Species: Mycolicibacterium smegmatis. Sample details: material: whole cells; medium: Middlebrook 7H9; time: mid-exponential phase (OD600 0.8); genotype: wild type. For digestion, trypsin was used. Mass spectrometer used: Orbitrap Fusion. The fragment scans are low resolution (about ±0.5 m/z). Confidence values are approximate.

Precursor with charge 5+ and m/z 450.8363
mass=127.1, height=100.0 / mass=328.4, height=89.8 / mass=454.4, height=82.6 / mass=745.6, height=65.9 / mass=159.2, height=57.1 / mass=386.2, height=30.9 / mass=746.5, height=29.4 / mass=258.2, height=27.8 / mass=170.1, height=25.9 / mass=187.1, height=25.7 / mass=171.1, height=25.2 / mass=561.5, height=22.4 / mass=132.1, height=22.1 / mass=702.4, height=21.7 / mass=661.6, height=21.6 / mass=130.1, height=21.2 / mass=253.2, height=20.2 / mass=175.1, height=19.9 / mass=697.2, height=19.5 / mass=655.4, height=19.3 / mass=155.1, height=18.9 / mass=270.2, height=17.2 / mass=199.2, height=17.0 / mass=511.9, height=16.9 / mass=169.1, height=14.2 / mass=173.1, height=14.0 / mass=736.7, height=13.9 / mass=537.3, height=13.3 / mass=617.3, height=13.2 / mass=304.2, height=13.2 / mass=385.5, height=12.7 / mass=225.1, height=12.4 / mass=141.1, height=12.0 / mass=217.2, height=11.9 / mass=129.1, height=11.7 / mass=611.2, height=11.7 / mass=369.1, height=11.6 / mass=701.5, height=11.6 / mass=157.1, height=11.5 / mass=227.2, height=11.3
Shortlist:
1. VWGPPSHPATVVDHDLRPGGR | near certain
PTMs: none
Molecular formula: C100H152N32O28
Calculated monoisotopic mass: 2249.1454 Da
Precursor error: -0.1 ppm
Explained intensity: 50%
Backbone bonds with an ion: 11 of 20
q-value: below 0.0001
Source protein: Activator of Hsp90 ATPase homologue 1/2-like C-terminal domain-containing protein (MSMEG_6760, A0R731)
Residues: 41-61
Residues the ladder does not order: V1-P5, S6-H7, H14-D15, L16-R17, P18-G20
Peaks accounted for:
ion	m/z
y1-H2O	157.1
imm(W)	159.2
y1	175.1
a2	258.2
y6(2+)	328.4
y4	386.2
y8(2+)	454.4
y9(2+)	511.9
b5	537.3
y10(2+)	561.5
y11(2+)	611.2
y6	655.4
y12(2+)	661.6
y13(2+)	697.2
y14(2+)	745.6